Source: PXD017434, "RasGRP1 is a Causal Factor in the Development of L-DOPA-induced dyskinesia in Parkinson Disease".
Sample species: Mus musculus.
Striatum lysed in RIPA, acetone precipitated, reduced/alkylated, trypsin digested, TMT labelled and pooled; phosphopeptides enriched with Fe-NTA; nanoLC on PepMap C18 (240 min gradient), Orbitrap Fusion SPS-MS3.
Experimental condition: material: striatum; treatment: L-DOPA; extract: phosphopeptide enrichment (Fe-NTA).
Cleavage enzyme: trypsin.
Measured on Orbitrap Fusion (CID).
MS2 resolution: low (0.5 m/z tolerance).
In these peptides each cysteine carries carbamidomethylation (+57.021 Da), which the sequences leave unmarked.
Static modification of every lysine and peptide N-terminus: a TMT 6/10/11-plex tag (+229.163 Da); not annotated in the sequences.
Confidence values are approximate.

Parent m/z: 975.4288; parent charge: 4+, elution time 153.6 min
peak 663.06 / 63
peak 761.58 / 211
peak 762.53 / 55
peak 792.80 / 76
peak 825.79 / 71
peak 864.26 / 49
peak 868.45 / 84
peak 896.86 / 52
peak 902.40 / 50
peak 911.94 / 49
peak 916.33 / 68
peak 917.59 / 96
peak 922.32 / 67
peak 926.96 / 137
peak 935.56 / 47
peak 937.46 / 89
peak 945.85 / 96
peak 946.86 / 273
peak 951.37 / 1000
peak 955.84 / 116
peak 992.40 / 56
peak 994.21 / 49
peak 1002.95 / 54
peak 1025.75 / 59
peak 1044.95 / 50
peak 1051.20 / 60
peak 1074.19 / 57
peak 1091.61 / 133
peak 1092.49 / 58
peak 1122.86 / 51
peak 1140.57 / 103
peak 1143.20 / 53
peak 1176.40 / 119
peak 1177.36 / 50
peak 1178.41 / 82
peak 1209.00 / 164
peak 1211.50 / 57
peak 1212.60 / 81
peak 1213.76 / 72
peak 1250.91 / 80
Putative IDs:
1) LLAPEDVKQS(ph)PDEFCHSDFEDASQGS(ph)DTR: 25%
2) LLAPEDVKQS(ph)PDEFCHSDFEDAS(ph)QGSDTR: 20%
3) LLAPEDVKQS(ph)PDEFCHS(ph)DFEDASQGSDTR: 15%
4) LLAPEDVKQS(ph)PDEFCHSDFEDASQGSDT(ph)R: 15%
Observed mass: 3897.686 Da
Identified fragments under the best match:
peak 663.06 / 63 <b8 2+>
peak 761.58 / 211 <b10-H3PO4 2+>
peak 762.53 / 55 <unassigned>
peak 792.80 / 76 <unassigned>
peak 825.79 / 71 <unassigned>
peak 864.26 / 49 <unassigned>
peak 868.45 / 84 <b6>
peak 896.86 / 52 <unassigned>
peak 902.40 / 50 <unassigned>
peak 911.94 / 49 <unassigned>
peak 916.33 / 68 <unassigned>
peak 917.59 / 96 <unassigned>
peak 922.32 / 67 <unassigned>
peak 926.96 / 137 <unassigned>
peak 935.56 / 47 <unassigned>
peak 937.46 / 89 <unassigned>
peak 945.85 / 96 <unassigned>
peak 946.86 / 273 <unassigned>
peak 951.37 / 1000 <prec-H3PO4 4+>
peak 955.84 / 116 <unassigned>
peak 992.40 / 56 <unassigned>
peak 994.21 / 49 <unassigned>
peak 1002.95 / 54 <unassigned>
peak 1025.75 / 59 <unassigned>
peak 1044.95 / 50 <unassigned>
peak 1051.20 / 60 <unassigned>
peak 1074.19 / 57 <unassigned>
peak 1091.61 / 133 <y19-H3PO4 2+ or y18 2+>
peak 1092.49 / 58 <unassigned>
peak 1122.86 / 51 <unassigned>
peak 1140.57 / 103 <y19 2+>
peak 1143.20 / 53 <unassigned>
peak 1176.40 / 119 <unassigned>
peak 1177.36 / 50 <unassigned>
peak 1178.41 / 82 <unassigned>
peak 1209.00 / 164 <unassigned>
peak 1211.50 / 57 <unassigned>
peak 1212.60 / 81 <unassigned>
peak 1213.76 / 72 <unassigned>
peak 1250.91 / 80 <unassigned>